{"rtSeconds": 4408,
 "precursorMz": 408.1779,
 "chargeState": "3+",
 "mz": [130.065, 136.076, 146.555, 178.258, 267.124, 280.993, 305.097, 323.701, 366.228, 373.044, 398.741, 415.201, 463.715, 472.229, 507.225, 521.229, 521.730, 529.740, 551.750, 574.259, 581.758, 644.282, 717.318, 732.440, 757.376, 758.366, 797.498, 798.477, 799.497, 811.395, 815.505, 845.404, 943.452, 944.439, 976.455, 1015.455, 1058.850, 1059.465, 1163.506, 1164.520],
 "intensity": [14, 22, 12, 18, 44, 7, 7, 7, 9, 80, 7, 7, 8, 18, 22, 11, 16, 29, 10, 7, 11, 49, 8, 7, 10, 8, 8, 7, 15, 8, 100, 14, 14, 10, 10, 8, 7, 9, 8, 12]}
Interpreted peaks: 644.282 (c5), 529.740 (c8^2), 136.076 (imm Y), 507.225 (c4), 472.229 (c7^2), 845.404 (z6), 943.452 (c7), 521.229 (b8^2), 976.455 (z7), 757.376 (c6), 717.318 (z5), 463.715 (b7^2), 415.201 (LWD internal)
Peptide: DDMKHLWDY [99%]
Modified residues: none | Chemical formula: C55H75N13O17S | Calculated monoisotopic mass: 1221.5125 Da | Error: -0.5 ppm | Bonds covered: 7 of 8 | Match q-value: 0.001 | From protein: Actin-related protein 2 (ACTR2, P61160) | Residues: 83-91 | Residues whose order the peaks leave open: none

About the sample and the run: The sample was taken from Homo sapiens. Recorded for this sample: clinical group: acute myeloid leukemia; extract: HLA-bound peptides (immunoprecipitation). No enzymatic digestion preceded the measurement of these peptides. How were the ions fragmented? By EThcD.